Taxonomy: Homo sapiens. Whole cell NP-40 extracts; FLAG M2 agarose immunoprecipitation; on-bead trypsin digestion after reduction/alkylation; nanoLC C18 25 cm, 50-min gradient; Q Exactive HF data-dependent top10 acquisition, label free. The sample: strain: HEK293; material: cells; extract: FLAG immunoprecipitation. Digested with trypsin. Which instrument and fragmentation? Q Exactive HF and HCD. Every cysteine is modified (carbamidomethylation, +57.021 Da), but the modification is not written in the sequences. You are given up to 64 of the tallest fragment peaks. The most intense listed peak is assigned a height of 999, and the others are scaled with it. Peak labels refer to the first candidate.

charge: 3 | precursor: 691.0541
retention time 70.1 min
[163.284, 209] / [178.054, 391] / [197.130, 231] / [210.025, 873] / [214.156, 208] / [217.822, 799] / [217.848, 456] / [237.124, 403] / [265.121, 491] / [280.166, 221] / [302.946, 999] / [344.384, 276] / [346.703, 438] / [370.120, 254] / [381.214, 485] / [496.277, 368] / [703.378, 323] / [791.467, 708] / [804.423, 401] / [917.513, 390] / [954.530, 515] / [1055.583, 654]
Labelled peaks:
- 346.703: y6^2
- 496.277: y4
- 703.378: b6
- 791.467: y7
- 804.423: b7
- 917.513: b8
- 954.530: y8
- 1055.583: y9
Proposed peptide: SPNKLYTLVTYVPVTTFK (probable, 90%)
PTMs: none
Precursor error: +0.2 ppm
Intensity explained: 38%
Backbone bonds with an ion: 8 of 17
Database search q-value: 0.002
From protein: Large ribosomal subunit protein eL31 (RPL31, P62899)
Species: Homo sapiens
Measured neutral mass: 2070.140 Da
Cleavage: one end was not made by the enzyme
Stretches of unproven order: S1-Y6, P13-V14, T15-K18